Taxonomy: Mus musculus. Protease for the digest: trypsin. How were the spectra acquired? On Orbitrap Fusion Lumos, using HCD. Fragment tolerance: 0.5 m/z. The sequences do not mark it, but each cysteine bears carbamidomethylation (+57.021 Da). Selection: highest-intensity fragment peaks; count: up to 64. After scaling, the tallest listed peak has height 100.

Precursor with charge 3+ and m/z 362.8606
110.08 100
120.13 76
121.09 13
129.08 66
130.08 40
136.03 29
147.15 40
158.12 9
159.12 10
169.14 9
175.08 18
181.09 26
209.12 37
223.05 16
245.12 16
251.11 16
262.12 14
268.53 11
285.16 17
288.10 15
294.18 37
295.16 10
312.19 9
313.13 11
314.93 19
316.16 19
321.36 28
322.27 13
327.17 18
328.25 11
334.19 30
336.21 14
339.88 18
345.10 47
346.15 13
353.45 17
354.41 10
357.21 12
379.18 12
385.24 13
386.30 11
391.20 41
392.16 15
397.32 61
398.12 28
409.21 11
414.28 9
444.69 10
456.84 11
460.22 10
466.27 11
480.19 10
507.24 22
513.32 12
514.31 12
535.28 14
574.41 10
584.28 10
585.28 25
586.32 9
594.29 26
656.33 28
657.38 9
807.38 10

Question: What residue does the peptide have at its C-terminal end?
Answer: K (lysine).

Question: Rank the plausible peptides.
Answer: HAAELRDFK (99%)

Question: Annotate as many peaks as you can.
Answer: 110.08 is imm(H); 120.13 is imm(F); 129.08 is y1-18; 147.15 is y1; 181.09 is a2; 209.12 is b2; 262.12 is b3-18 or b5^2; 294.18 is y2; 339.88 is y5^2 or b6^2; 357.21 is prec-18^3; 391.20 is b4-18 or y3-18; 397.32 is b7^2; 409.21 is y3 or b4; 807.38 is y6

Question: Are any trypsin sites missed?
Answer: missed=1; after R6.

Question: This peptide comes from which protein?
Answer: Olfactomedin-like 3 (Olfml3, A0A0R4J086), residues 51 to 59.

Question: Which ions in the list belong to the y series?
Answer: y1, y2 and y6.

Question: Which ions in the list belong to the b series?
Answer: b2 and b7.